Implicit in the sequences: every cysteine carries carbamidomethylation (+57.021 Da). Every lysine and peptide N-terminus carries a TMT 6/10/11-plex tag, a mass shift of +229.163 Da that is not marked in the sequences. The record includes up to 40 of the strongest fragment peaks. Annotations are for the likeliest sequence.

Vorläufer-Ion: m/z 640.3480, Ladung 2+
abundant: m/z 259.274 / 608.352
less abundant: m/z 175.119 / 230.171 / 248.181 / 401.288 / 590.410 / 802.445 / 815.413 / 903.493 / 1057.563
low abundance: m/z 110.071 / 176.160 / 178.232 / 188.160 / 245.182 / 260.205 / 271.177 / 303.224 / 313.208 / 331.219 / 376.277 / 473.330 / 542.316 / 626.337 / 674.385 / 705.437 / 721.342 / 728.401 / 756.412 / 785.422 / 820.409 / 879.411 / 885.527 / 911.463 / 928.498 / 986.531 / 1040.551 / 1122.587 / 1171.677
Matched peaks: 175.12 is y(1) +R | 401.29 is y(3) +II | 674.39 is y(6) +ASD | 802.45 is y(7) +Q | 903.49 is y(8) +T | 879.41 is b(6) | 271.18 is y(2)-NH3 | 785.42 is y(7)-NH3 | 542.32 is b(3)-CH4SO | 815.41 is b(6)-CH4SO | 928.50 is b(7)-CH4SO | 608.35 is precursor-CH4SO^2 | 230.17 is tag ion
Likeliest peptide: M[+15.9949]TQASDIIR, 99%
Modifications: oxidation on M1
Molecular formula: C50[13C]4H95N14[15N]O18S
Theoretical neutral mass: 1278.6805 Da
Share of listed intensity explained: 44%
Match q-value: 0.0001
Taxon: Bacillus subtilis
Measured neutral mass: 1278.681 Da
Order not fixed by the main ion series: A4-D6

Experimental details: Origin (species): Bacillus subtilis PY79. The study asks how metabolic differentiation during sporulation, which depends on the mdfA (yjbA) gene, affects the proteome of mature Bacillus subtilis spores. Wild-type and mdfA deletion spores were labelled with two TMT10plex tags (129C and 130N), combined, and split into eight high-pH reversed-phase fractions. Enzymatic digestion was performed using trypsin. Instrument: Orbitrap Fusion.